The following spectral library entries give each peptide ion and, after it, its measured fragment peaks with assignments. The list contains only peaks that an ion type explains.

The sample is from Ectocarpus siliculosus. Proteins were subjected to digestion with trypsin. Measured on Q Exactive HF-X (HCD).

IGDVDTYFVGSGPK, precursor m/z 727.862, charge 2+
120.081 396 F immonium
129.102 451 y1-H2O
130.087 156 y1-NH3
136.076 477 Y immonium
143.118 126 a2
147.113 356 y1
171.113 251 b2
227.139 252 y2-NH3
244.167 144 y2
286.140 999 b3
301.187 205 y3
388.220 122 y4
445.243 564 y5
544.311 245 y6
691.380 339 y7
854.443 332 y8
955.486 346 y9
1070.517 575 y10
1169.582 141 y11
1341.630 264 y13
Estimated probability: 99%